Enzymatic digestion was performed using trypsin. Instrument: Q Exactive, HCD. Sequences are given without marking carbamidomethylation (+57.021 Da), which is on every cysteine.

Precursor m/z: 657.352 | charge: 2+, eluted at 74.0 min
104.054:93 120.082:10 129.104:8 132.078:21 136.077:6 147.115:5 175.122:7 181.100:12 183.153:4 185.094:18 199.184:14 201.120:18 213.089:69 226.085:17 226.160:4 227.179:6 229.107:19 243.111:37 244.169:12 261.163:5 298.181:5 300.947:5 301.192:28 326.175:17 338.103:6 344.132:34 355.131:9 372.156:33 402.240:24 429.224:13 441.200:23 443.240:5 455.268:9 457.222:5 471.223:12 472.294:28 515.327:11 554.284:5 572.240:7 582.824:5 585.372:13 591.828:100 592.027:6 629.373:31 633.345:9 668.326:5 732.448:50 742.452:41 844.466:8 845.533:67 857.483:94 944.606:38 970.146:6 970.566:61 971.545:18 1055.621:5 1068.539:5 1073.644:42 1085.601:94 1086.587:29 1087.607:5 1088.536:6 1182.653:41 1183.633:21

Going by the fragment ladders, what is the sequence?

Given a precursor m/z of 657.352 and a charge of 2+, the neutral mass equals 1312.689 Da.

y ladder from the C-terminus, baseline water + proton = 19.018:
y1 147.115: +128.097 = K
y2 244.169: +97.054 = P
y3 301.192: +57.023 = G
y4 402.240: +101.048 = T
y5 515.327: +113.087 = L/I
y6 629.373: +114.046 = N
y7 742.452: +113.079 = L/I
y8 857.483: +115.031 = D
y9 970.566: +113.083 = L/I
y10 1085.601: +115.035 = D
y11 1182.653: +97.052 = P
Step from the final y ion to the whole peptide (MH+): 131.04 = M

b ladder (N-terminus first), start = proton (1.007):
b2 229.107: +228.100 = tentatively D + L/I, or E + V, or M + P, or N + N, order unknown
b3 344.132: +115.025 = D
b4 457.222: +113.090 = L/I
b5 572.240: +115.018 = D

Match = MPDIDLNLTGPK, mass (calc.) = 1312.670 Da. Telling L from I takes more than these masses.

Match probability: 0.99
Fragment assignments: 591.828 is y11++ | 857.483 is y8+ | 1085.601 is y10+ | 104.054 is M immonium | 213.089 is internal PD | 970.566 is y9+ | 1182.653 is y11+ | 742.452 is y7+ | 344.132 is b3+ | 629.373 is y6+ | 301.192 is y3+ | 402.240 is y4+ | 229.107 is b2+ | 185.094 is internal PD-CO | 326.175 is internal PDI | 429.224 is a4+ | 244.169 is y2+ | 515.327 is y5+ | 129.104 is y1-H2O+ | 572.240 is b5+ | 457.222 is b4+ | 147.115 is y1+ | 582.824 is y11-H2O++ | 226.160 is y2-H2O+